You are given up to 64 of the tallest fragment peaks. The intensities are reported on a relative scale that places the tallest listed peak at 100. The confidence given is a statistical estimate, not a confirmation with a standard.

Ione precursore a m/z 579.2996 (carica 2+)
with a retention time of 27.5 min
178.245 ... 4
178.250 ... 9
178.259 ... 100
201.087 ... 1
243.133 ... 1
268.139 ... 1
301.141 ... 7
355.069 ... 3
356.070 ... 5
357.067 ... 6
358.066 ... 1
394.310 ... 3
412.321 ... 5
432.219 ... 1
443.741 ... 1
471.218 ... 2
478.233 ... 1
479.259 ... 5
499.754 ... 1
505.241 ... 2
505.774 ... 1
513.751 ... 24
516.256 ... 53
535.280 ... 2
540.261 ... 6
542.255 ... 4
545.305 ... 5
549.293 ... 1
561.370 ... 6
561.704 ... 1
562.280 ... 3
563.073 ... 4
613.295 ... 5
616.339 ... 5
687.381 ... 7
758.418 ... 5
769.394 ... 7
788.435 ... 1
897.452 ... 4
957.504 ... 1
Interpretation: AEAQAAARQEL, probability 99%
Precursor mass error: +0.9 ppm; Taxon: Homo sapiens; Order taken from the database: A1-E2
Peak annotations: b2 201.087, y2-H2O 243.133, y8++ 443.741, b5 471.218, y9++ 479.259, b10-NH3++ 505.241, b10++ 513.751, b6 542.255, y4 545.305, b7 613.295, y5 616.339, y6 687.381, y7 758.418, b8 769.394, b9 897.452, y9 957.504

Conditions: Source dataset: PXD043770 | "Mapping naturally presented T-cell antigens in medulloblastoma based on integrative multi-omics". The sample is from Homo sapiens. Sample details: material: brain tumor tissue; clinical group: medulloblastoma; extract: HLA class I immunoprecipitation (W6/32). Take into account that no protease digestion was applied to these peptides. Peptides were fragmented with CID and the spectra were recorded on Orbitrap Fusion Lumos.